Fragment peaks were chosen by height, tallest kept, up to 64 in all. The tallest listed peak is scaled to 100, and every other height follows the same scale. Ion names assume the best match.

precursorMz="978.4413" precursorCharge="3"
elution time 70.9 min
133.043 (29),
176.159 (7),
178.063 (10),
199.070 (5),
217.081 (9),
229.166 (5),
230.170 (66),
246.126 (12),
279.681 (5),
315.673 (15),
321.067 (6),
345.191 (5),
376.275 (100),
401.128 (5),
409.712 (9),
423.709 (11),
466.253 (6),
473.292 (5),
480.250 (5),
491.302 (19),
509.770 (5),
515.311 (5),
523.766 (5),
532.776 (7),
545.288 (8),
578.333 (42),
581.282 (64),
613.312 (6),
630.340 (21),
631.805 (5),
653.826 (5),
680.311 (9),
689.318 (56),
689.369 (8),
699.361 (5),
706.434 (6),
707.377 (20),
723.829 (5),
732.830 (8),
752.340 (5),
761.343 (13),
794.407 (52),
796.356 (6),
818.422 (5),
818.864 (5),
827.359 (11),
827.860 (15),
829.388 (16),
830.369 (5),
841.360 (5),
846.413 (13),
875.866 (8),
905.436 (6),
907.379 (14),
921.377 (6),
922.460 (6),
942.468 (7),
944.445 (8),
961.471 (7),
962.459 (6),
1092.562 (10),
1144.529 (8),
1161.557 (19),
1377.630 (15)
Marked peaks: [(376.275, "y1 +K(+229.16)"), (491.302, "y2 +D"), (578.333, "y3 +S"), (707.377, "y4 +E"), (794.407, "y5 +S"), (922.460, "y6 +Q"), (1092.562, "y8 +LG"), (515.311, "b2 +(+229.16)-ER"), (630.340, "b3 +D"), (315.673, "b3²⁺"), (846.413, "b5 +SE"), (423.709, "b5²⁺"), (480.250, "b6²⁺ +L"), (523.766, "b7²⁺ +S"), (1161.557, "b8 +D"), (581.282, "b8²⁺"), (631.805, "b9²⁺ +T"), (1377.630, "b10 +D"), (689.318, "b10²⁺"), (732.830, "b11²⁺ +S"), (761.343, "b12²⁺ +G"), (841.360, "b13²⁺ +C(+57.02)"), (921.377, "b14²⁺ +C(+57.02)"), (473.292, "y2-H2O"), (689.369, "y4-H2O"), (345.191, "y4-H2O²⁺"), (905.436, "y6-NH3"), (961.471, "y7-H2O"), (962.459, "y7-NH3"), (827.359, "y13-H2O²⁺"), (613.312, "b3-NH3"), (699.361, "b4-H2O"), (829.388, "b5-NH3"), (942.468, "b6-NH3"), (1144.529, "b8-NH3"), (680.311, "b10-H2O²⁺"), (723.829, "b11-H2O²⁺"), (752.340, "b12-H2O²⁺"), (818.422, "a5"), (199.070, "internal SE-H2O"), (217.081, "internal SE"), (321.067, "internal C(+57.02)C(+57.02)"), (133.043, "imm(C(cam))"), (230.170, "intact tag"), (827.860, "y13-H2O²⁺ M+1")]
Ranked matches:
1) (+229.16)-ERDSELSDTDSGC(+57.02)C(+57.02)LGQSESDK(+229.16)	99%
PTMs: a TMT 6/10/11-plex tag on the N-terminus, carbamidomethylation on C13, carbamidomethylation on C14 and a TMT 6/10/11-plex tag on K22
Matched intensity: 85%
Bonds covered: 18 of 21
From protein: E3 ubiquitin-protein ligase UHRF1 (UHRF1, Q96T88)
Neutral mass: 2932.302 Da

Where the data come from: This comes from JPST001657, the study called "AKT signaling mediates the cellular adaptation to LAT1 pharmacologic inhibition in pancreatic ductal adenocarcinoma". Sample: Homo sapiens. Recorded for this sample: strain: MIA PaCa-2; material: cells. Proteins were subjected to digestion with trypsin. The instrument used was Q Exactive.